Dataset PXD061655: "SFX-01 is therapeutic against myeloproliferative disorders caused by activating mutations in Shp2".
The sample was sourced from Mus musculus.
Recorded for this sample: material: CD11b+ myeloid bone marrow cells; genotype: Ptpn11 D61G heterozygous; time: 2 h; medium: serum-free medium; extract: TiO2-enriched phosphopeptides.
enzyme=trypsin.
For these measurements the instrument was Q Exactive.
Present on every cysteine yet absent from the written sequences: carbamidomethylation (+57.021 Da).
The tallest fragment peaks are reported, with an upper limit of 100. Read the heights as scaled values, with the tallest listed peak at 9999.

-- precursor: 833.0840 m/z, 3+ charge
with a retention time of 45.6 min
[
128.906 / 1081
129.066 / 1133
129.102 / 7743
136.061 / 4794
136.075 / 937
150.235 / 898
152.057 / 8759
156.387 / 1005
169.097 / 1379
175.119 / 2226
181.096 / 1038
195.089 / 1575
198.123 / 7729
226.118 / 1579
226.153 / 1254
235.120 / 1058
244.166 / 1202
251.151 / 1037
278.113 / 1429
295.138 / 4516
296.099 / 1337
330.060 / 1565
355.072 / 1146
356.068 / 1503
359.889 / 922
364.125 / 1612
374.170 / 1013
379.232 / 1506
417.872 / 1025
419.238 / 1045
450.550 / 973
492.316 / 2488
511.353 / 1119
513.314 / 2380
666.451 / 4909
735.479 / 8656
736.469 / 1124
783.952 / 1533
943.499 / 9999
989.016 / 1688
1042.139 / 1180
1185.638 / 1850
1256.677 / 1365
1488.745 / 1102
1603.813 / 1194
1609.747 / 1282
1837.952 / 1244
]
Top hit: KS[Phospho]PQPEFPHLANKPVQAEFPR (confidence 90%)
Chemical formula: C111H170N31O33P | Monoisotopic mass: 2496.2315 Da | Error: -0.5 ppm | Organism: Mus musculus | Residues the ladder does not order: K1-S2, P3-Q4, P5-L10, N12-K13, P14-E18, F19-P20
Fragment assignments: {"943.50": "y8", "198.12": "b2-H3PO4", "175.12": "y1", "1185.64": "y10", "989.02": "y17++", "1256.68": "y11", "296.10": "b2", "419.24": "y3", "374.17": "internal-PEF"}